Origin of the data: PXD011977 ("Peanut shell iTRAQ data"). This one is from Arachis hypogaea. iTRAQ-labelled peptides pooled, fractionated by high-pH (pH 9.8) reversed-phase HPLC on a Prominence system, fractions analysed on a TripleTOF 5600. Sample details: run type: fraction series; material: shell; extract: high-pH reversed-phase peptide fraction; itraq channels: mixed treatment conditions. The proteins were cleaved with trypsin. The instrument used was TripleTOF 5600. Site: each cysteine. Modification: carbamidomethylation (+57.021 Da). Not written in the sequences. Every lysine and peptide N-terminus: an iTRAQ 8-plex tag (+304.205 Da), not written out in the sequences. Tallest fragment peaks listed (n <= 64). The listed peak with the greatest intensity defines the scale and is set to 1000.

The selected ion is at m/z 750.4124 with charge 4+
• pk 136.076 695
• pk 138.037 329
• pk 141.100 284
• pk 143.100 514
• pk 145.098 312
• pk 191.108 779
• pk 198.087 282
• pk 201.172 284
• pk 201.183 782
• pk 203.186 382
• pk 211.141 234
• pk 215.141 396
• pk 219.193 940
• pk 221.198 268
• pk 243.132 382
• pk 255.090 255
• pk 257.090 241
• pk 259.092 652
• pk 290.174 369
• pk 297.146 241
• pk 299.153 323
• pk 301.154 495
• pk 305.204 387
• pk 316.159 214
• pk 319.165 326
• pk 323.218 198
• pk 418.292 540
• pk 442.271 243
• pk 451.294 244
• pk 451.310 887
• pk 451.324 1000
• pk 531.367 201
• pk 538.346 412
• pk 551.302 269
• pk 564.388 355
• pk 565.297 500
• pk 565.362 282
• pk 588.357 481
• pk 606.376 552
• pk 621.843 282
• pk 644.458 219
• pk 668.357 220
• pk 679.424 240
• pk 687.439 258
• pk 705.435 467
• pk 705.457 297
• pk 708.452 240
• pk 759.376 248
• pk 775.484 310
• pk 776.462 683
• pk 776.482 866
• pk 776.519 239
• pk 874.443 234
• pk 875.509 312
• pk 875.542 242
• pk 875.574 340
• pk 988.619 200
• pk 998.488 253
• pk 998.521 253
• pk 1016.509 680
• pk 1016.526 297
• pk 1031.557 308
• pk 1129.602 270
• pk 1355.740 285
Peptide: HAMDLSGLLLLYSSLGDAEGISK
Confidence: 90%
Mods: only the fixed ones
Chemical formula: C119[13C]14H220N32[15N]2O41S
Error: -3.4 ppm
Measured neutral mass: 2997.620 Da
Matched peaks:
y1 451.324
imm(Y) 136.076
b7 1016.509
b8++ 565.297
y2 538.346
b10 1355.740
b9++ 621.843
b8 1129.602
b7-H2O 998.488
b4 759.376
b1 442.271
y4 708.452